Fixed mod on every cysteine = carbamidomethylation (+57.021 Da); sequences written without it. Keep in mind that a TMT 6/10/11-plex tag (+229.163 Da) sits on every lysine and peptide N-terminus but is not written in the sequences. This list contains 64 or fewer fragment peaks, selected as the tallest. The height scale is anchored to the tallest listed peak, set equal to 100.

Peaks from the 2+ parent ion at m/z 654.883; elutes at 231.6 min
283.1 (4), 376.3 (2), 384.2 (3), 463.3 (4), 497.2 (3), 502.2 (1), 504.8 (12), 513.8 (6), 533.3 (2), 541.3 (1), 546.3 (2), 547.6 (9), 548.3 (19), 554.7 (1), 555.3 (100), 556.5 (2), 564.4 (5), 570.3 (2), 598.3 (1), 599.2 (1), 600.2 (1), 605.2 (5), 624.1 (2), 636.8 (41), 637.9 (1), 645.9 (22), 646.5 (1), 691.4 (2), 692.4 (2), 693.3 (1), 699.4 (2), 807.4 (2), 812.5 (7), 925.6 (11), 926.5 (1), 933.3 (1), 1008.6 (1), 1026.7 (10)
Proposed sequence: QIVEILTTY
Reliability: 99%
Modified residues: only the fixed ones
Intensity explained: 22%
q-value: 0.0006
Protein match: MICOS complex subunit MIC60 (Immt, A0A8I6A9C1)
Residues: 737-745
Observed mass: 1307.751 Da
Fragment matches: y2 at 283.1, y3 at 384.2, y4 at 497.2, parent-H2O++ at 645.9, b4 at 699.4, b5 at 812.5, b6 at 925.6, b6 isotope at 926.5, b7 at 1026.7

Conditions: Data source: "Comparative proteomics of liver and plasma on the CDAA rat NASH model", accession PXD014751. The sample was sourced from Rattus norvegicus. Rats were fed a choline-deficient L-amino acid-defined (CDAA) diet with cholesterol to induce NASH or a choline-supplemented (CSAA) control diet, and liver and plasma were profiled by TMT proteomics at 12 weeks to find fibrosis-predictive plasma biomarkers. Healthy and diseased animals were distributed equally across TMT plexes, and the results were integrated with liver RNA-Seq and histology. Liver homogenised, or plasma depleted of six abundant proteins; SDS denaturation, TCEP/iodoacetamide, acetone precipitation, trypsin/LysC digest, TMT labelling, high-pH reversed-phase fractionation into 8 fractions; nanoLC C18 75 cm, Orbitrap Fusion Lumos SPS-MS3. Sample conditions: strain: Han Wistar (RjHan:WI); time: 12 weeks on diet; diet: CDAA and CSAA animals mixed in one TMT plex. Digested with trypsin. Run on Orbitrap Fusion Lumos, fragmented with CID. Fragment m/z values are accurate only to about 0.5.